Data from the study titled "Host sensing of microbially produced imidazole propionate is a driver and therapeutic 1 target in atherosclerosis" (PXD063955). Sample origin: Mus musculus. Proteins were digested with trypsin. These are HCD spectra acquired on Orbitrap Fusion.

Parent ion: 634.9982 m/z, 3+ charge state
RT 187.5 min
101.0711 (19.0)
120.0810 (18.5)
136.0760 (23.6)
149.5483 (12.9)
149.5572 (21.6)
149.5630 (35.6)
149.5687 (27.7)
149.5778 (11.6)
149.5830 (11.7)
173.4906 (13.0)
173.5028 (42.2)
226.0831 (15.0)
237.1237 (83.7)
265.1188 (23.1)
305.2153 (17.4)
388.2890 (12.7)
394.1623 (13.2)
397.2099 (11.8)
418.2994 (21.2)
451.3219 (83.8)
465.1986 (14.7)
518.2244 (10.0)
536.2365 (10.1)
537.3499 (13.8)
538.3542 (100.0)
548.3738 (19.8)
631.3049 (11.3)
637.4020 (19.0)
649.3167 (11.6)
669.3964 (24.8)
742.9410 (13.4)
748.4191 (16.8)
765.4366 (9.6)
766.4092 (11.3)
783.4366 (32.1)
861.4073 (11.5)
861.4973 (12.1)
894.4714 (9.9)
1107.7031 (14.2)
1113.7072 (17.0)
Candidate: TYEAALETIQNMSK(+304.21) (prob. 99%)
Modified residues: a TMTpro tag on K14
Formula: C76[13C]7H136N18[15N]2O28S
Monoisotopic mass: 1901.9729 Da
Mass error: -0.1 ppm
Cleavages seen: 9 of 13
Protein's organism: Mus musculus
Observed mass: 1901.973 Da
Annotation: 451.3219 y1, 538.3542 y2, 669.3964 y3, 783.4366 y4, 265.1188 b2, 394.1623 b3, 465.1986 b4, 536.2365 b5, 649.3167 b6, 766.4092 y4-NH3, 894.4714 y5-NH3, 518.2244 b5-H2O, 631.3049 b6-H2O, 861.4073 b8-H2O, 237.1237 a2, 101.0711 imm Q, 136.0760 imm Y, 305.2153 whole tag